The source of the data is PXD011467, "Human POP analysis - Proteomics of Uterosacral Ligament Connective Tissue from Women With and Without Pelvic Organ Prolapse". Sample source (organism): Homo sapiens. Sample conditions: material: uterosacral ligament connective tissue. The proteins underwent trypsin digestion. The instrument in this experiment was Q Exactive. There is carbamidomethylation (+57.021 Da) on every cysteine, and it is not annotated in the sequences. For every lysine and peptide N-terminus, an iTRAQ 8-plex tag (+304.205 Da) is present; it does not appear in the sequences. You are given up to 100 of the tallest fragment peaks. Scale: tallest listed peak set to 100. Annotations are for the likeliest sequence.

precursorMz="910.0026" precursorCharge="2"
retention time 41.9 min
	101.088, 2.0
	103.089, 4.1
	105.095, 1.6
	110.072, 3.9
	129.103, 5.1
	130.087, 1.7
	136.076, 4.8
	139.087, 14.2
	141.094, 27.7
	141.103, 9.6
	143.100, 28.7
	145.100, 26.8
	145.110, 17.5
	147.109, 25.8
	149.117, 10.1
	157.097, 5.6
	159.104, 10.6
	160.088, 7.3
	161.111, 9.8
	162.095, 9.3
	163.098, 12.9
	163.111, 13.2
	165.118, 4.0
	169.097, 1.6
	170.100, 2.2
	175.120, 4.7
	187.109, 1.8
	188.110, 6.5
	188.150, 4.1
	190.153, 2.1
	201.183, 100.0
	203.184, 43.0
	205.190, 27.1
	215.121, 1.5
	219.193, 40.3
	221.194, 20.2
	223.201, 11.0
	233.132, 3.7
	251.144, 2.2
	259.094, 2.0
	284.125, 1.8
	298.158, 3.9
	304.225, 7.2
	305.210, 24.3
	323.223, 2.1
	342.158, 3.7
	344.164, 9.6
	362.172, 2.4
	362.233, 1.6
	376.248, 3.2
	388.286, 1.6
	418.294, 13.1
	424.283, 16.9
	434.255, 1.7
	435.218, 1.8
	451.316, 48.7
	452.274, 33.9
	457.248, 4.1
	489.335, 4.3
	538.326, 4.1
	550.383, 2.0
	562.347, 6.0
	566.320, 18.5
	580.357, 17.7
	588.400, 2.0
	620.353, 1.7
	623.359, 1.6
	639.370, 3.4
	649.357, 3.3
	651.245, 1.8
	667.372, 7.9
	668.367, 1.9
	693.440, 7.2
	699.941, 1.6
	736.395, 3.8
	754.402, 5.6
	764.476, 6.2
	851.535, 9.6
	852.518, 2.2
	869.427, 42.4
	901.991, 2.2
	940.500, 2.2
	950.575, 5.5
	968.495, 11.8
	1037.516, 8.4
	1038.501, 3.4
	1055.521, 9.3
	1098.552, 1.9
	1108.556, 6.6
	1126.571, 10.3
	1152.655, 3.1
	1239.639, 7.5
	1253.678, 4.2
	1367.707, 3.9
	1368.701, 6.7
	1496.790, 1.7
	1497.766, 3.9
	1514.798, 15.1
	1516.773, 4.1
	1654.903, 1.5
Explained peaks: [(305.21, "tag ion"), (424.28, "a_1"), (451.32, "y_1"), (452.27, "b_1"), (538.33, "a_2"), (562.35, "y_2-H2O"), (566.32, "b_2"), (580.36, "y_2"), (639.37, "a_3"), (649.36, "b_3-H2O"), (667.37, "b_3"), (693.44, "y_3"), (736.40, "b_4-H2O"), (754.40, "b_4"), (764.48, "y_4"), (869.43, "b_5"), (940.50, "a_6"), (950.58, "y_6"), (968.50, "b_6"), (1037.52, "b_7-H2O"), (1038.50, "b_7-NH3"), (1055.52, "b_7"), (1108.56, "b_8-H2O"), (1126.57, "b_8"), (1152.66, "y_8"), (1239.64, "b_9"), (1253.68, "y_9"), (1367.71, "y_10"), (1368.70, "b_10")]
Proposed peptides:
1) FNTSDVSAIEK, 99%
Mods: only the fixed ones
Error: -4.3 ppm
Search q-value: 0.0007
Source protein: Hexokinase-1 (HK1, P19367)